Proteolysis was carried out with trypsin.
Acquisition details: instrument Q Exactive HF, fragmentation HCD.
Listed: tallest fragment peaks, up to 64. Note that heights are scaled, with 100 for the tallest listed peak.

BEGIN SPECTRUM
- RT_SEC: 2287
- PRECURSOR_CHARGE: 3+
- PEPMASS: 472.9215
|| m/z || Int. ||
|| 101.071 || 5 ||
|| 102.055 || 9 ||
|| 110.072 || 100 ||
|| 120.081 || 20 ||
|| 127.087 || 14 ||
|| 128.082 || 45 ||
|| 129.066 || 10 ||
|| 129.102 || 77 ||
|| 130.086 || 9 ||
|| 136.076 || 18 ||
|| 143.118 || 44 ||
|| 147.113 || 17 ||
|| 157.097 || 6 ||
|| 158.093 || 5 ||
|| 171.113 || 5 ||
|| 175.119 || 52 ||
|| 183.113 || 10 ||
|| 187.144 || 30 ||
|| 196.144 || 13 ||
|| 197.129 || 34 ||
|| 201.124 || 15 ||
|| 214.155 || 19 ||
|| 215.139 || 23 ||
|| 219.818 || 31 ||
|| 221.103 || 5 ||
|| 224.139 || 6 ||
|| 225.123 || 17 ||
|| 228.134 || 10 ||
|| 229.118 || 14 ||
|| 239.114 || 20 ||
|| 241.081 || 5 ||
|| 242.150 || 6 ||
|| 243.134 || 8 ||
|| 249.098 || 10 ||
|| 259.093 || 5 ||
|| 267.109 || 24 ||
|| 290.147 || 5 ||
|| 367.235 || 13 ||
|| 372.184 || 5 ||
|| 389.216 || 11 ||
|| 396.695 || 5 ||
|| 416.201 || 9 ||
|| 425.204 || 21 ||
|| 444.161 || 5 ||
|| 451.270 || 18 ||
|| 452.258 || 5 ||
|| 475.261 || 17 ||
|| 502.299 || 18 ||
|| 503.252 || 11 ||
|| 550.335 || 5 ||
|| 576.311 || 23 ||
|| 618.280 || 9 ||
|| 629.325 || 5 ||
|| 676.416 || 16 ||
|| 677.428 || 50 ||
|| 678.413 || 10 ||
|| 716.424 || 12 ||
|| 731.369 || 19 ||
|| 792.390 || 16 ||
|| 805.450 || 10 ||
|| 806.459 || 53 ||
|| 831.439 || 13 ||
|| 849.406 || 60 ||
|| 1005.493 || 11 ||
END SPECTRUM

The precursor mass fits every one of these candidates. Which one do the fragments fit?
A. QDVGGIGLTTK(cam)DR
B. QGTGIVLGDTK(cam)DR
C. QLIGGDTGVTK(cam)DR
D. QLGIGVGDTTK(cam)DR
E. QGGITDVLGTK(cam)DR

D fits best. Matched b and y ions per candidate: 4 for A, 4 for B, 7 for C, 11 for D and 4 for E.

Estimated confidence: fairly high
Peak annotations:
mz,ion
101.071,a1
158.093,y1-NH3
175.119,y1
214.155,a2
224.139,b2-H2O
225.123,b2-NH3
228.134,internal GIG
242.150,b2
290.147,y2
396.695,y6++
416.201,y7-H2O++
425.204,y7++
451.270,b5-H2O
452.258,b5-NH3
475.261,y3
503.252,y9++
550.335,b6-H2O
576.311,y4
792.390,y6
849.406,y7
1005.493,y9